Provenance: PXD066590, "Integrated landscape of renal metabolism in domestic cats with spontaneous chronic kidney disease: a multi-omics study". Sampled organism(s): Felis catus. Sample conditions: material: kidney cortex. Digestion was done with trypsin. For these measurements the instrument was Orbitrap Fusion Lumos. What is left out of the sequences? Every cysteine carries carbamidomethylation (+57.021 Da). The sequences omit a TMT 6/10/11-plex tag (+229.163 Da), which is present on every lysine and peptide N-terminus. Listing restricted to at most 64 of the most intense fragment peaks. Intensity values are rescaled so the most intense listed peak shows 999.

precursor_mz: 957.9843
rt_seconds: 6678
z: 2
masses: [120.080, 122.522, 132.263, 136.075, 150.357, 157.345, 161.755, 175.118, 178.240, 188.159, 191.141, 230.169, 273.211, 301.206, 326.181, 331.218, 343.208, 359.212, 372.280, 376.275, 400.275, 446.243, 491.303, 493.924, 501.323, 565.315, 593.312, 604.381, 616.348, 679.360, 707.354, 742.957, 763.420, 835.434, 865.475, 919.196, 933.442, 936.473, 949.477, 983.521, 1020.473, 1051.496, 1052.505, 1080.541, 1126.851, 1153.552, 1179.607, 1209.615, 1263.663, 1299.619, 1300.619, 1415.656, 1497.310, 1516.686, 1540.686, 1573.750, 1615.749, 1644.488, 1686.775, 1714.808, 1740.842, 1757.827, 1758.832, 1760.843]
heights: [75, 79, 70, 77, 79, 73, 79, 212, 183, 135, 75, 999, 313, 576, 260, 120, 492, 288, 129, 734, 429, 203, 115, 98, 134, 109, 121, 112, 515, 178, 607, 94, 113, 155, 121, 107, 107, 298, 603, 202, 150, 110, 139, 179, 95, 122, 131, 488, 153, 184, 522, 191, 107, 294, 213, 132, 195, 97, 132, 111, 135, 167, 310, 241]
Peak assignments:
F immonium: 120.080
Y immonium: 136.075
y1: 175.118
whole tag: 230.169
a1: 273.211
b1: 301.206
y3-17: 326.181
y3: 343.208
a2: 372.280
b2: 400.275
b3: 501.323
b4: 616.348
b5: 763.420
y7: 835.434
precursor-17^2+: 949.477
y9: 1051.496
y9 isotope: 1052.505
b8: 1080.541
b9: 1179.607
y11: 1299.619
b14: 1740.842
Candidate sequences:
1) AVTDFTSEVTYEPAR: 0.99
Modifications: only the fixed ones
Molecular formula: C82[13C]4H132N19[15N]O29
Precursor error: -1.7 ppm
Protein: tryptophan--tRNA ligase (WARS2, A0ABI7Z8J9)
Protein's organism: Felis catus
Order not shown by the fragments: S7-E8, T10-E12, P13-A14
Looks chimeric with: ESFNPESYELDK/2 at m/z 958.49, with y1 376.275, b2 446.243, y2 491.303, b3 593.312, y3 604.381, b4 707.354, b6 933.442, y6 983.521, y8 1209.615, b11 1540.686